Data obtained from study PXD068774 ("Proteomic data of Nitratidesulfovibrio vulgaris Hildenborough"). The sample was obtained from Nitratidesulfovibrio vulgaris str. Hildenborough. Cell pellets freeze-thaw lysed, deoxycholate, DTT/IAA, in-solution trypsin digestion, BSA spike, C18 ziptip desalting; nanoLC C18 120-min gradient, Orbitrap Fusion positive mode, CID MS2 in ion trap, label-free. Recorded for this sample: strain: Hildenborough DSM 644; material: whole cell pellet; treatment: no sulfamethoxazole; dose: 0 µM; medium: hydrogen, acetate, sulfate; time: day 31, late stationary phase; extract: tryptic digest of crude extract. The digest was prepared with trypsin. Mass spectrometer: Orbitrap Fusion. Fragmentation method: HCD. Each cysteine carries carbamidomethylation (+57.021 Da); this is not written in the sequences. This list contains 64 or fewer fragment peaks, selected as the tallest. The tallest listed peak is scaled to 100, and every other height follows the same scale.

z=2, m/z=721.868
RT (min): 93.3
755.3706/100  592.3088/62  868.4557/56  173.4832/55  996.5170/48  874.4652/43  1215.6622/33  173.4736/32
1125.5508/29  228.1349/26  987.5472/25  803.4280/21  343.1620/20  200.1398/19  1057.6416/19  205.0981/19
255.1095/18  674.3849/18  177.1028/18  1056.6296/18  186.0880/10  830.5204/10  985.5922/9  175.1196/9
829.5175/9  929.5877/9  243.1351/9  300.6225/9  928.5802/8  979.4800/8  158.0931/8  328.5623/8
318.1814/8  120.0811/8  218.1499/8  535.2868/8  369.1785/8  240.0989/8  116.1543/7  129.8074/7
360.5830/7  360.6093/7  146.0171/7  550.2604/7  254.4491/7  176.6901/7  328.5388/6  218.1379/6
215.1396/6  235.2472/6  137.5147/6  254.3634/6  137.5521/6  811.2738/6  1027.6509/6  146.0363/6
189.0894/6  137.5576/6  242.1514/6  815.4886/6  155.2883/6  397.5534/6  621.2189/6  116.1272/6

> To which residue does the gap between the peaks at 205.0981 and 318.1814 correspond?
The match is leucine or isoleucine (L/I): gap 113.0833, residue mass 113.0841.

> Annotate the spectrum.
175.1196 -> y1; 535.2868 -> y5; 592.3088 -> y6; 755.3706 -> y7; 868.4557 -> y8; 996.5170 -> y9; 1125.5508 -> y10; 205.0981 -> b2; 318.1814 -> b3; 158.0931 -> y1-NH3; 369.1785 -> y7-H2O++; 979.4800 -> y9-NH3; 177.1028 -> a2; 120.0811 -> F immonium

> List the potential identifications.
GFLEQLYGSSVSR
Match probability: 99%
Probably co-isolated: NASIAGLEVVLVEK, 2+, precursor 721.42. Ions: 186.0880 -> b2; 815.4886 -> y7; 928.5802 -> y8; 985.5922 -> y9; 1056.6296 -> y10